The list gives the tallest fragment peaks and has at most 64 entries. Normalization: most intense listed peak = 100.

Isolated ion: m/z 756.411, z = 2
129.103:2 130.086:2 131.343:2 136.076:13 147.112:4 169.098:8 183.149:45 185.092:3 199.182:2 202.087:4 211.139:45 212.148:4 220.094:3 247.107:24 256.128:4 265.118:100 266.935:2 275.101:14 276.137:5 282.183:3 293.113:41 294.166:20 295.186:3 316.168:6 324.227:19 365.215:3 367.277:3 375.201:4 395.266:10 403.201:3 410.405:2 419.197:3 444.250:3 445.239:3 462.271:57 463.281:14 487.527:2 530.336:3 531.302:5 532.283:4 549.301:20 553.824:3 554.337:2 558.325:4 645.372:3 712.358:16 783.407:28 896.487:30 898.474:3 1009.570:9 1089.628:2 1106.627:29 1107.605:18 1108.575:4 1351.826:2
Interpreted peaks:
129.103	y1-H2O
130.086	y1-NH3
136.076	immonium Y
147.112	y1
169.098	PA internal
185.092	SP internal
256.128	SPA internal
265.118	a2
275.101	b2-H2O
293.113	b2
316.168	PAF internal
324.227	IPL internal
365.215	y3
395.266	PLLA internal
403.201	SPAF internal
445.239	y4-NH3
462.271	y4
531.302	y5-H2O
532.283	y5-NH3
549.301	y5
553.824	y10++
558.325	PLLAY internal
712.358	y6
783.407	y7
896.487	y8
1009.570	y9
1106.627	y10
First choice: EYIPLLAYSPAFK
Reliability: 99%
Elemental formula: C75H110N14O19; Intensity explained: 66%; Bonds covered: 10 of 12; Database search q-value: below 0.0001; Organism: Streptococcus pneumoniae

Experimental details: The study's record names Streptococcus pneumoniae TIGR4 and Streptococcus pneumoniae D39. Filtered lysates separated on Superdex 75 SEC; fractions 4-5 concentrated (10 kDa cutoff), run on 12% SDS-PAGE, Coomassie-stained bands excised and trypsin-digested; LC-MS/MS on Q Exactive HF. Conditions of this sample: strain: TIGR4; genotype: wild type; material: cell lysate; extract: size-exclusion fractions 4-5, >10 kDa, SDS-PAGE band. The enzyme used for digestion was trypsin. Instrument | Q Exactive HF.